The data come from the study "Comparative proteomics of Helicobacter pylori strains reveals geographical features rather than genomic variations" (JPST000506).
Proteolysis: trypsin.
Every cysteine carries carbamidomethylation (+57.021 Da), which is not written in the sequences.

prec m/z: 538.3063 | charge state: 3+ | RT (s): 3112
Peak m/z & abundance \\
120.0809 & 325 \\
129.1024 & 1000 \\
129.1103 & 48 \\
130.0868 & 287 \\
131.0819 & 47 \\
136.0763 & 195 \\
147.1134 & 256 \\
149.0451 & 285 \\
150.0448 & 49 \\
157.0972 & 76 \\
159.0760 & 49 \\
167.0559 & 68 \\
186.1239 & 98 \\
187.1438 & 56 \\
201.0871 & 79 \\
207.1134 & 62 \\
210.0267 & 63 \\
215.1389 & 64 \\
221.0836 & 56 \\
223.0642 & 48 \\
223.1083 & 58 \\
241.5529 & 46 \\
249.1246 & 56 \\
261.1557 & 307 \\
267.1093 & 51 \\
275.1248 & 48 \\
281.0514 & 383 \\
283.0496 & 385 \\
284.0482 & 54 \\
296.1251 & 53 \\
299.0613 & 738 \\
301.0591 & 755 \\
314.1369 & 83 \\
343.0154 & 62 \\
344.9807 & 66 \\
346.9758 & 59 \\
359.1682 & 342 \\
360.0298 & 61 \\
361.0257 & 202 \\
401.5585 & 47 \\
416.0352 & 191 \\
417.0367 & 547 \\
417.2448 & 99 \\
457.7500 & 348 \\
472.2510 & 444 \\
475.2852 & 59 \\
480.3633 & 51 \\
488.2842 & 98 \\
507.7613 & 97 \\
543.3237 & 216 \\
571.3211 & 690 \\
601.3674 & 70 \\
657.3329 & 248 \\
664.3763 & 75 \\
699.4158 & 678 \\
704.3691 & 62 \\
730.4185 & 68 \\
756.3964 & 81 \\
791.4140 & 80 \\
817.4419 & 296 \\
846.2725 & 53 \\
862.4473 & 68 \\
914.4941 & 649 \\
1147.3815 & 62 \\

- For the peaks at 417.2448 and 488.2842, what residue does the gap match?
  Peak-to-peak difference 71.0394; matches alanine (A), residue mass 71.0371.

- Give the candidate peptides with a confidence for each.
  #1 RSDIVKPSELAGVGGK - 0.99

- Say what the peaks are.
  129.10 -> y1-H2O; 130.09 -> y1-NH3; 131.08 -> y3²⁺; 147.11 -> y1; 186.12 -> y2-H2O; 261.16 -> y3; 296.13 -> int(PSE-H2O); 314.14 -> int(PSE); 359.17 -> b3; 417.24 -> y5; 457.75 -> y10²⁺; 472.25 -> b4; 488.28 -> y6; 543.32 -> a5; 571.32 -> b5; 601.37 -> y7; 699.42 -> b6; 817.44 -> y9; 914.49 -> y10

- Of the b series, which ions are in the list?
  b3, b4, b5 and b6.

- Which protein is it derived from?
  Bifunctional DNA-directed RNA polymerase subunit beta-beta' (rpoBC, O25806, Helicobacter pylori), residues 2389 to 2404.

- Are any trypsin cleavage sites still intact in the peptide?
  missed=1; after R1.